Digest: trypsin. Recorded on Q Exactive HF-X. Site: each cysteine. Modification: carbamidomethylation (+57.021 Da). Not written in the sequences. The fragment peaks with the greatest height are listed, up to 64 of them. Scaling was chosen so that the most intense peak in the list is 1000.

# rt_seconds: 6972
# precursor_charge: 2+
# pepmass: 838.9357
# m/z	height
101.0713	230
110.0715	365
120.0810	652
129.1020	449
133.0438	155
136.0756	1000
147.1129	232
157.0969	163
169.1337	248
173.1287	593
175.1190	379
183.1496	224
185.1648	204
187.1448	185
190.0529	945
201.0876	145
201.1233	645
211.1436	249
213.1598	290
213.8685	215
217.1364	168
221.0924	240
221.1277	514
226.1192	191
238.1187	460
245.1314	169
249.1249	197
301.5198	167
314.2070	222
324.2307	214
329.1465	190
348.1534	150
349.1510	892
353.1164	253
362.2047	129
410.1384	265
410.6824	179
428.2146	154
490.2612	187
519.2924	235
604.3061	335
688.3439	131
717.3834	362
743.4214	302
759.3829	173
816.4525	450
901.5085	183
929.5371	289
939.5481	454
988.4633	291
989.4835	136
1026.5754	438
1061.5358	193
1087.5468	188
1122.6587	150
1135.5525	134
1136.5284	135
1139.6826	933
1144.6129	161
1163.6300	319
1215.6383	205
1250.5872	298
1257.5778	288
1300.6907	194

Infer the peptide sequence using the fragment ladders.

The precursor is at m/z 838.9357, its charge is 2+, and its neutral mass is 1675.857 Da.

y series, read from the C-terminus, starting from water plus a proton (19.018):
y1 147.1129: +128.0951 = K
y3 362.2047: +215.0918 = a gap, perhaps N + T, or Q + S
y4 490.2612: +128.0565 = Q
y5 604.3061: +114.0449 = N
y6 717.3834: +113.0773 = L/I
y7 816.4525: +99.0691 = V
y8 929.5371: +113.0846 = L/I
y10 1139.6826: +210.1455 = a gap, perhaps L/I + P
Gap between the last y ion and the whole peptide (MH+): 537.18 = a gap of unknown composition

Reading from the N-terminal end, the b series starts at a proton (1.007):
b1 190.0529: +189.0456 = M(+15.99) with the terminal +42.01
b2 353.1164: +163.0635 = Y
b3 410.1384: +57.0220 = G

Joining the ladders at b 410.1384 and y 1139.6826: 128.05 = Q

Result: (+42.01)-M(+15.99)YGQ[210.1455]LVLNQ[215.0918]K, incomplete where a mass is shown. Each L may be isoleucine.

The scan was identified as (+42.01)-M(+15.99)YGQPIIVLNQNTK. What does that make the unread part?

The gap of 210.1455 is PI, calculated 210.137.
The gap of 215.0918 is NT, calculated 215.091.
Peptide mass: 1675.860 Da (calculated).

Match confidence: 99%
Peak assignments: [(136.08, "imm Y"), (190.05, "b1"), (1139.68, "y10"), (349.15, "internal-YGQ"), (816.45, "y7"), (129.10, "y1-18"), (717.38, "y6"), (604.31, "y5"), (929.54, "y8"), (410.14, "b3"), (353.12, "b2"), (147.11, "y1"), (101.07, "imm Q"), (324.23, "internal-PII"), (490.26, "y4"), (1122.66, "y10-17"), (362.20, "y3")]